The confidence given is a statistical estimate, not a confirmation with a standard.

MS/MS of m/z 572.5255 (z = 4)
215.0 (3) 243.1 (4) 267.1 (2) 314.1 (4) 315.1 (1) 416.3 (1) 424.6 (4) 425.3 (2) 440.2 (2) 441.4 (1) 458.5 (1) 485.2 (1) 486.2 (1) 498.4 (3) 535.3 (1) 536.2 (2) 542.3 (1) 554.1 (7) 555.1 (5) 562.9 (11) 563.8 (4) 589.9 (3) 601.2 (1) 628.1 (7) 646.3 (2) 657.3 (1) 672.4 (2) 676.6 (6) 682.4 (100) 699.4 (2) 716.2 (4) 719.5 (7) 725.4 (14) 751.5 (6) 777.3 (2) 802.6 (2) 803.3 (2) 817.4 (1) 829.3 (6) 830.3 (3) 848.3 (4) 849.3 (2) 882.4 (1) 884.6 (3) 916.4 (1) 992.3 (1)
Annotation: 215.0 (a2), 243.1 (b2), 682.4 (y16^3), 725.4 (y17^3)
Best hit: LEYNYNSHNVYIMADK[+57.0215]QK, probability 35% or LEYNYNSHNVYIMADKQK[+57.0215], probability 20% or LEYNYNSHNVYIMAD[+57.0215]KQK, probability 10% or LEYNYNSHNVYIM[+57.0215]ADKQK, probability 5% or another sequence or form, probability 30%
Observed mass: 2286.073 Da

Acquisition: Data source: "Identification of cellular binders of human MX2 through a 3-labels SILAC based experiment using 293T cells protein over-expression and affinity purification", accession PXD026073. The material is from Homo sapiens. The protease here was trypsin. The mass spectrometer was LTQ Orbitrap Velos. Fragments were measured at unit resolution, so match them within 0.5 m/z.